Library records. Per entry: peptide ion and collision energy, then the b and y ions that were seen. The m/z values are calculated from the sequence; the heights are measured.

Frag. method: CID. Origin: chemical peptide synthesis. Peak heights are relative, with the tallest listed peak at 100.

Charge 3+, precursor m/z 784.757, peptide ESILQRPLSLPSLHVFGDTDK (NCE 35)
262.140; I=3 y2 / 268.122; I=1 y5^2+
330.166; I=7 b3 / 363.187; I=27 y3
364.208; I=7 b6^2+ / 391.190; I=1 y7^2+
443.250; I=11 b4 / 459.719; I=21 y8^2+
469.277; I=6 b8^2+ / 478.214; I=6 y4
512.793; I=10 b9^2+ / 516.261; I=10 y9^2+
535.236; I=32 y5 / 559.777; I=11 y10^2+
569.335; I=10 b10^2+ / 571.309; I=8 b5
608.304; I=100 y11^2+ / 617.861; I=8 b11^2+
661.377; I=8 b12^2+ / 664.846; I=11 y12^2+
682.304; I=87 y6 / 708.362; I=79 y13^2+
727.410; I=24 b6 / 764.904; I=15 y14^2+
813.430; I=13 y15^2+ / 824.462; I=11 b7
835.983; I=27 b15^2+ / 891.481; I=45 y16^2+
909.517; I=20 b16^2+ / 918.432; I=61 y8
937.547; I=13 b8 / 955.510; I=21 y17^2+
995.541; I=80 b18^2+ / 1012.052; I=49 y18^2+
1024.579; I=18 b9 / 1031.516; I=7 y9
1046.065; I=6 b19^2+ / 1068.594; I=21 y19^2+
1103.579; I=45 b20^2+ / 1118.548; I=11 y10
1137.663; I=46 b10 / 1215.600; I=52 y11
1321.747; I=7 b12 / 1328.684; I=3 y12
1434.832; I=18 b13

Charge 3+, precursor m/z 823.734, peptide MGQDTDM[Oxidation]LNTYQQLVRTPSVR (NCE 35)
317.128; I=5 b3 / 358.214; I=7 y6^2+
361.219; I=1 y3 / 407.748; I=7 y7^2+
432.155; I=11 b4 / 458.272; I=5 y4
464.290; I=7 y8^2+ / 528.320; I=8 y9^2+
533.202; I=5 b5 / 559.320; I=4 y5
592.349; I=13 y10^2+ / 648.229; I=10 b6
673.881; I=23 y11^2+ / 715.421; I=7 y6
724.404; I=30 y12^2+ / 781.426; I=76 y13^2+
795.265; I=17 b7 / 814.489; I=44 y7
837.968; I=36 y14^2+ / 908.349; I=7 b8
911.486; I=46 y15^2+ / 927.573; I=3 y8
955.940; I=3 b16^2+ / 968.999; I=78 y16^2+
1006.464; I=3 b17^2+ / 1019.523; I=72 y17^2+
1022.392; I=4 b9 / 1055.632; I=3 y9
1077.036; I=100 y18^2+ / 1098.507; I=2 b19^2+
1123.439; I=3 b10 / 1141.066; I=4 y19^2+
1148.041; I=5 b20^2+ / 1169.576; I=26 y20^2+
1183.691; I=1 y10 / 1286.503; I=2 b11

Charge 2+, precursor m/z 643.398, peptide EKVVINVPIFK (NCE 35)
258.145; I=15 b2 / 285.186; I=14 b5^2+
294.181; I=11 y2 / 302.197; I=1 y5^2+
342.208; I=2 b6^2+ / 357.213; I=44 b3
359.218; I=4 y6^2+ / 391.742; I=2 b7^2+
407.265; I=4 y3 / 440.269; I=5 b8^2+
456.282; I=19 b4 / 465.295; I=5 y8^2+
496.811; I=7 b9^2+ / 504.318; I=70 y4
514.829; I=13 y9^2+ / 569.366; I=44 b5
570.345; I=18 b10^2+ / 578.876; I=29 y10^2+
603.386; I=28 y5 / 683.409; I=12 b6
717.429; I=88 y6 / 782.477; I=26 b7
830.513; I=96 y7 / 879.530; I=10 b8
929.582; I=100 y8 / 992.614; I=6 b9
1028.650; I=85 y9 / 1139.682; I=12 b10
1156.745; I=1 y10

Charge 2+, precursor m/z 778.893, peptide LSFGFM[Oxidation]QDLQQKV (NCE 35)
246.181; I=6 y2 / 374.240; I=7 y3
405.213; I=2 b4 / 502.298; I=14 y4
503.255; I=5 y8^2+ / 552.282; I=5 b5
576.790; I=3 y9^2+ / 605.300; I=2 y10^2+
615.382; I=15 y5 / 678.834; I=100 y11^2+
699.317; I=5 b6 / 720.353; I=24 b12^2+
722.350; I=16 y12^2+ / 730.409; I=19 y6
827.376; I=3 b7 / 858.468; I=11 y7
942.403; I=13 b8 / 1005.503; I=18 y8
1055.487; I=13 b9 / 1152.572; I=7 y9
1183.545; I=17 b10 / 1209.593; I=17 y10
1311.604; I=22 b11 / 1356.662; I=2 y11

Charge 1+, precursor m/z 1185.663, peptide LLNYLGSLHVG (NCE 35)
512.283; I=1 y5 / 569.304; I=4 y6
682.388; I=2 y7 / 761.419; I=1 b7
845.452; I=3 y8 / 874.503; I=5 b8
959.495; I=4 y9 / 1011.562; I=55 b9
1072.579; I=2 y10 / 1110.631; I=100 b10

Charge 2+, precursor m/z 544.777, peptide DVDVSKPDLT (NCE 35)
215.103; I=24 b2 / 233.150; I=1 y2
330.130; I=39 b3 / 330.682; I=3 y6^2+
429.198; I=55 b4 / 437.729; I=4 y8^2+
445.229; I=30 y4 / 485.248; I=8 b9^2+
516.230; I=25 b5 / 573.324; I=22 y5
644.325; I=15 b6 / 660.356; I=100 y6
741.378; I=1 b7 / 759.425; I=20 y7
856.405; I=6 b8 / 874.452; I=78 y8
969.489; I=29 b9

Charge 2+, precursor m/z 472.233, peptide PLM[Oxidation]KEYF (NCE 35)
166.086; I=42 y1 / 211.144; I=30 b2
329.150; I=28 y2 / 358.180; I=40 b3
367.165; I=5 y5^2+ / 389.694; I=100 b6^2+
423.707; I=12 y6^2+ / 458.192; I=5 y3
486.274; I=9 b4 / 586.287; I=19 y4
615.317; I=19 b5 / 733.323; I=91 y5
778.380; I=51 b6 / 846.407; I=26 y6

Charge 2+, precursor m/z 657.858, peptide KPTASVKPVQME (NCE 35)
226.155; I=15 b2 / 279.101; I=5 y2
398.240; I=6 b4 / 407.159; I=4 y3
415.726; I=2 y7^2+ / 454.782; I=5 b9^2+
459.242; I=1 y8^2+ / 485.272; I=4 b5
494.760; I=1 y9^2+ / 506.228; I=2 y4
518.811; I=13 b10^2+ / 545.284; I=2 y10^2+
584.340; I=100 b6 / 593.810; I=28 y11^2+
603.281; I=28 y5 / 712.435; I=25 b7
731.376; I=13 y6 / 809.488; I=1 b8
830.444; I=6 y7 / 908.556; I=19 b9
917.476; I=11 y8 / 988.513; I=11 y9
1036.615; I=9 b10 / 1089.561; I=19 y10
1186.614; I=18 y11

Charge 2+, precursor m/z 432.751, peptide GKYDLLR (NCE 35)
175.119; I=3 y1 / 186.124; I=20 b2
288.203; I=3 y2 / 349.187; I=7 b3
401.287; I=13 y3 / 404.240; I=3 y6^2+
464.214; I=7 b4 / 516.314; I=24 y4
577.298; I=2 b5 / 679.377; I=100 y5
690.382; I=4 b6

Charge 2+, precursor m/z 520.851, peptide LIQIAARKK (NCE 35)
227.175; I=7 b2 / 275.208; I=2 y2
343.737; I=2 y6^2+ / 355.234; I=20 b3
407.767; I=29 y7^2+ / 431.309; I=5 y3
447.798; I=7 b8^2+ / 464.309; I=12 y8^2+
468.318; I=5 b4 / 502.346; I=100 y4
573.383; I=24 y5 / 686.467; I=24 y6
766.493; I=5 b7 / 814.526; I=22 y7
894.588; I=27 b8

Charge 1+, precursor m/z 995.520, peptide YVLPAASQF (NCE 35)
452.214; I=2 y4 / 544.313; I=3 b5
615.350; I=18 b6 / 620.304; I=100 y6
702.382; I=9 b7 / 733.388; I=46 y7
830.441; I=32 b8

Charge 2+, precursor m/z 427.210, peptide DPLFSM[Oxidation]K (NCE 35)
147.113; I=2 y1 / 213.087; I=16 b2
294.148; I=3 y2 / 321.170; I=22 y5^2+
326.171; I=50 b3 / 369.696; I=41 y6^2+
381.180; I=58 y3 / 473.239; I=25 b4
528.249; I=100 y4 / 560.271; I=3 b5
641.333; I=46 y5 / 707.307; I=3 b6

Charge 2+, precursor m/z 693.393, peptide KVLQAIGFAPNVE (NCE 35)
247.129; I=3 y2 / 341.255; I=3 b3
361.172; I=2 y3 / 458.225; I=64 y4
469.313; I=4 b4 / 513.311; I=2 b10^2+
529.262; I=59 y5 / 540.350; I=10 b5
570.332; I=12 b11^2+ / 619.866; I=100 b12^2+
653.434; I=66 b6 / 676.330; I=7 y6
710.456; I=6 b7 / 733.352; I=40 y7
846.436; I=8 y8 / 857.524; I=68 b8
917.473; I=9 y9 / 928.561; I=94 b9
1025.614; I=1 b10 / 1045.531; I=5 y10
1139.657; I=8 b11 / 1158.615; I=3 y11
1238.726; I=2 b12

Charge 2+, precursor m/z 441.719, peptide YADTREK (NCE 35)
147.113; I=5 y1 / 235.108; I=30 b2
267.156; I=9 y4^2+ / 276.155; I=2 y2
324.669; I=22 y5^2+ / 350.135; I=18 b3
360.188; I=31 y6^2+ / 368.667; I=2 b6^2+
432.257; I=29 y3 / 533.304; I=47 y4
607.283; I=4 b5 / 648.331; I=100 y5
719.368; I=27 y6 / 736.326; I=13 b6